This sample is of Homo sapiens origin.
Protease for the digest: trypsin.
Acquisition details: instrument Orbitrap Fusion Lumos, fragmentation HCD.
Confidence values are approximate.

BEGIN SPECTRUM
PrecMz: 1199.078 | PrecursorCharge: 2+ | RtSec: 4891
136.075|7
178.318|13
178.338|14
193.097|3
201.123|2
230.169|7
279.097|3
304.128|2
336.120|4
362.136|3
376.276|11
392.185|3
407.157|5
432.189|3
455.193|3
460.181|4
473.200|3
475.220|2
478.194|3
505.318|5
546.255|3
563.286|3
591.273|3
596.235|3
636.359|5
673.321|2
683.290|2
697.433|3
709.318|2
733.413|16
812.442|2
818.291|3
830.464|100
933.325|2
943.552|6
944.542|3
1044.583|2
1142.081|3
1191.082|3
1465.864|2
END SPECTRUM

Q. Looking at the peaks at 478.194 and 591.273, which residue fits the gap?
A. The match is leucine or isoleucine (L/I): gap 113.079, residue mass 113.084.

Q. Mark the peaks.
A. 376.276 -> y1; 505.318 -> y2; 636.359 -> y3; 733.413 -> y4; 830.464 -> y5; 943.552 -> y6; 478.194 -> b5; 591.273 -> b6; 460.181 -> b5-18; 563.286 -> a6; 279.097 -> internal-YD; 336.120 -> internal-GYD; 392.185 -> internal-YDL; 407.157 -> internal-AGYD; 455.193 -> internal-PPME; 136.075 -> immonium Y; 230.169 -> tag ion

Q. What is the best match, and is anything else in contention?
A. AAGYDLYSAYDYTIPPMEK(tmt) [confident, 99%]

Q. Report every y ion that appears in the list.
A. y1, y2, y3, y4, y5 and y6.

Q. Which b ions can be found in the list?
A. b5 and b6.

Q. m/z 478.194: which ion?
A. The peak at m/z 478.194 is assigned to b5, which represents the first 5 residues (AAGYD), charge 1+.